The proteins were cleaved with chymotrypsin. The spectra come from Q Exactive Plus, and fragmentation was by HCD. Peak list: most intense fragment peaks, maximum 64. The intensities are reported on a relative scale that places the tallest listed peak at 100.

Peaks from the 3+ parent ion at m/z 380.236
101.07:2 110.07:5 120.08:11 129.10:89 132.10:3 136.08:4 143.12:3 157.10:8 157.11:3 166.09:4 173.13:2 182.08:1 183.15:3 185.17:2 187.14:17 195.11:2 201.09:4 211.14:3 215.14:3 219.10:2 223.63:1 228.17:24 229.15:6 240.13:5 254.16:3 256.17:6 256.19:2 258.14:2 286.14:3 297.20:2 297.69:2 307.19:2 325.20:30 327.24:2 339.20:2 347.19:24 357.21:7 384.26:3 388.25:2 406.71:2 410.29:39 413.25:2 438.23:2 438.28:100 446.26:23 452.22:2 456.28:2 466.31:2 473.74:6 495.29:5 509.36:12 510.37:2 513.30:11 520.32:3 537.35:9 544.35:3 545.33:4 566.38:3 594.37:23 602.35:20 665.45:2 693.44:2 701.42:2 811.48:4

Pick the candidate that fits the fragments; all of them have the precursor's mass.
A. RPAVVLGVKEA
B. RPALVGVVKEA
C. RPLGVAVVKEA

Selected: B, RPALVGVVKEA.

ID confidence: 99%
Peak labels:
m/z 438.28: b4
m/z 129.10: internal-VG-28
m/z 410.29: a4
m/z 325.20: b3
m/z 228.17: internal-VK
m/z 347.19: y3
m/z 446.26: y4
m/z 594.37: b6
m/z 602.35: y6
m/z 509.36: a5
m/z 537.35: b5
m/z 157.10: internal-VG
m/z 357.21: internal-VKE
m/z 256.17: internal-VGV
m/z 240.13: internal-KE-18
m/z 201.09: y2-18
m/z 545.33: y5
m/z 254.16: b2
m/z 384.26: internal-GVVK
m/z 566.38: a6
m/z 297.20: a3
m/z 219.10: y2
m/z 456.28: internal-VVKE
m/z 701.42: y7
m/z 307.19: b3-18
m/z 693.44: b7
m/z 258.14: internal-KE
m/z 339.20: internal-VKE-18
m/z 327.24: internal-VVK
m/z 665.45: a7
m/z 297.69: b6^2+
m/z 223.63: y4^2+